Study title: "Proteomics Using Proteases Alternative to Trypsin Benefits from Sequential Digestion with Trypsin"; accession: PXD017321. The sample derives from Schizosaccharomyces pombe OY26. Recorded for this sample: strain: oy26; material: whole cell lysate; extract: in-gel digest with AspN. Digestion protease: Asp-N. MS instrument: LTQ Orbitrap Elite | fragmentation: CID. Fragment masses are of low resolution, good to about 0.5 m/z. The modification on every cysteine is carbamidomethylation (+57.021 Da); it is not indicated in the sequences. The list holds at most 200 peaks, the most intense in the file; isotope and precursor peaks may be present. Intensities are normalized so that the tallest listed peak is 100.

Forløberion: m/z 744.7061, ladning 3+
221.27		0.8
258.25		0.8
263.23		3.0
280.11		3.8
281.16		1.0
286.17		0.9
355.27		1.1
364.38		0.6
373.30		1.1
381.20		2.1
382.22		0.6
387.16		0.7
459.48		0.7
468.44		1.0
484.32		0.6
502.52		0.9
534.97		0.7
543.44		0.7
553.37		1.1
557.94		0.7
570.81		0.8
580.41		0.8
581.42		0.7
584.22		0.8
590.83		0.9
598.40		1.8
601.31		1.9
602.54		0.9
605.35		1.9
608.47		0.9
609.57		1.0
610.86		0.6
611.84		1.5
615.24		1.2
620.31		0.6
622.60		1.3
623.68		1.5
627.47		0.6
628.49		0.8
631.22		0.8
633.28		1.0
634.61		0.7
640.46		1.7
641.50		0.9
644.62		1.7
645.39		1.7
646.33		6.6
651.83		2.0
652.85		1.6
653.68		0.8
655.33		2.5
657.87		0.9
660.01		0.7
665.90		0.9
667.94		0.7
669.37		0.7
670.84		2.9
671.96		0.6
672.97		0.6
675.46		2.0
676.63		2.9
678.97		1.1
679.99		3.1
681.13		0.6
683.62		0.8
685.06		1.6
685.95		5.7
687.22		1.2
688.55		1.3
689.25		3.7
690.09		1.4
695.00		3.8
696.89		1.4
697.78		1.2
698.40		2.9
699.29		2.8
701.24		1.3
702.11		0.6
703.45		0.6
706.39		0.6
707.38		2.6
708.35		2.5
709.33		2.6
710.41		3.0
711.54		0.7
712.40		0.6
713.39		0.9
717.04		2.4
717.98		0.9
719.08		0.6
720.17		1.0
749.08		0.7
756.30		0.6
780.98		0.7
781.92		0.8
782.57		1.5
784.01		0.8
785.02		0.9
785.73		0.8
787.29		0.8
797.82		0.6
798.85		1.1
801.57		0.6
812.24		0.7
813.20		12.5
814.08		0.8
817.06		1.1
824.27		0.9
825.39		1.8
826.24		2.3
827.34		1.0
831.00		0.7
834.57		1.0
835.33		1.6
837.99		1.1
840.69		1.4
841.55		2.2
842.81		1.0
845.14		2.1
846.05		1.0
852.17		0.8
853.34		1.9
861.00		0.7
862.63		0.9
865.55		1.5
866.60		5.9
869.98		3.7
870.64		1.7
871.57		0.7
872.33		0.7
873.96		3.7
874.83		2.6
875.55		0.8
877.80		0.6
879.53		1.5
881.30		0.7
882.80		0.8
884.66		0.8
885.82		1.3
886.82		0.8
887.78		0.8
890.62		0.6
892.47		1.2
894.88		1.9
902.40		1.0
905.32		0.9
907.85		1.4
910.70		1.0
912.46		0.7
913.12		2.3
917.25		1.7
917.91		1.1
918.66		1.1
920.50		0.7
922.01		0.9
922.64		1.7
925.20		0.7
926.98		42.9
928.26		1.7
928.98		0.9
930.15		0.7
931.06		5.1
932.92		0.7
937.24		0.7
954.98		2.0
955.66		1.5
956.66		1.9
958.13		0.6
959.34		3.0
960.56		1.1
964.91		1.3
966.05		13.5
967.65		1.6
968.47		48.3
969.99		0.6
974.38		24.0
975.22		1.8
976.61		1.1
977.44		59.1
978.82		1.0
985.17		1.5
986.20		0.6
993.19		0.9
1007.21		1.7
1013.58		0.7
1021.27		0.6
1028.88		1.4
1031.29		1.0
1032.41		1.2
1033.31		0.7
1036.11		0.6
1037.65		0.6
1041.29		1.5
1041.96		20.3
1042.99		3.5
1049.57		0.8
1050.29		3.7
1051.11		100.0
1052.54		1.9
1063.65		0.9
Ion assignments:
280.11	y2 +FN
381.20	y3 +T
873.96	y15(2+)
974.38	y17(2+) +SI
813.20	b14(2+)
841.55	b15(2+) +G
869.98	b16(2+) +G
977.44	b18(2+) +LT
698.40	b7-18
968.47	b18-18(2+) or b18-17(2+)
1041.96	b19-18(2+) or b19-17(2+)
382.22	y3 13C
Proposed sequence: DGLSIDDLIRHNFQGGLTFN
Confidence: 99%
Mods: none | Precursor mass error: -0.3 ppm | Backbone bonds with an ion: 7 of 19 | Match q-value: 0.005 | Protein match: Inosine-5'-monophosphate dehydrogenase (gua1, O14344) | Neutral mass: 2231.096 Da